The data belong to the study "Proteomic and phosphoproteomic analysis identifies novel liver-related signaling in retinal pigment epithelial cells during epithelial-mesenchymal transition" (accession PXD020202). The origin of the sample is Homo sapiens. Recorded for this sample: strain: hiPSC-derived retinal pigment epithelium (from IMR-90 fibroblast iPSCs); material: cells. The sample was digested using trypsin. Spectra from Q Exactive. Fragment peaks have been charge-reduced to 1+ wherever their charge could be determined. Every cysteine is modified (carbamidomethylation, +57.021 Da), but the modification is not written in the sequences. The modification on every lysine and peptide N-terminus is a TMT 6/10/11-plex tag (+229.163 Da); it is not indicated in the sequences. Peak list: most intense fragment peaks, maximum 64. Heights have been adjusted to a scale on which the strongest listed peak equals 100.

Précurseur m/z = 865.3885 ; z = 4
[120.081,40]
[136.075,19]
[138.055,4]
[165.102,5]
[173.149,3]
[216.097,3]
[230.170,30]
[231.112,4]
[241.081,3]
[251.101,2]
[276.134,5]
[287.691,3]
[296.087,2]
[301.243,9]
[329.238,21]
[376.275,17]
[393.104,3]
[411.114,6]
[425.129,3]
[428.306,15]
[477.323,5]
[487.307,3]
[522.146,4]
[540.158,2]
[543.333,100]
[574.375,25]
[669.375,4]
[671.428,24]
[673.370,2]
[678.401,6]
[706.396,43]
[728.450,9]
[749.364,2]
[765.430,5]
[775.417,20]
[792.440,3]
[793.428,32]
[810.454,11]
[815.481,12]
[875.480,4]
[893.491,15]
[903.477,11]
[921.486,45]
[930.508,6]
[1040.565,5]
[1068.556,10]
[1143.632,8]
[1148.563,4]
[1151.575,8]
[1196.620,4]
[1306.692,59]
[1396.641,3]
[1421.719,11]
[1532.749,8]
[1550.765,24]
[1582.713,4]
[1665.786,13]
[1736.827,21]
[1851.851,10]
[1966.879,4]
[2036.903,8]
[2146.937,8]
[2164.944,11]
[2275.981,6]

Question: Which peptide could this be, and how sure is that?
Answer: VVDYSQFQES(ph)DDADEDYGRDSGPPTK
Probability correct: 99%

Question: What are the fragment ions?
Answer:
- 543.333: b3
- 1306.692: y10
- 921.486: b6
- 706.396: b4
- 120.081: immonium F
- 793.428: b5
- 230.170: tag ion
- 574.375: y3
- 671.428: y4
- 1550.765: y12
- 329.238: b1
- 1736.827: y14
- 775.417: b5-H2O
- 136.075: immonium Y
- 376.275: y1
- 428.306: b2
- 893.491: a6
- 1665.786: y13
- 815.481: y6
- 1421.719: y11
- 903.477: b6-H2O
- 2164.944: y18-H3PO4
- 1851.851: y15
- 1068.556: b7
- 301.243: a1
- 728.450: y5
- 1143.632: y9
- 1532.749: y12-H2O
- 678.401: a4
- 930.508: y7
- 477.323: y2
- 276.134: int(QF)
- 765.430: a5
- 1040.565: a7
- 1196.620: b8
- 1966.879: y16
- 287.691: y3^2+
- 216.097: int(SQ)
- 251.101: int(YS)

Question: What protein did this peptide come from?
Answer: Nuclear ubiquitous casein and cyclin-dependent kinase substrate 1 (NUCKS1, Q9H1E3), residues 10 to 35.

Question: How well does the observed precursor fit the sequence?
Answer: Theoretical m/z = 865.3883, thus error = +0.2 ppm.

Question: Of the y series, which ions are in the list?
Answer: y1, y2, y3, y4, y5, y6, y7, y9, y10, y11, y12, y13, y14, y15 and y16.

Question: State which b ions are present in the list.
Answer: b1, b2, b3, b4, b5, b6, b7 and b8.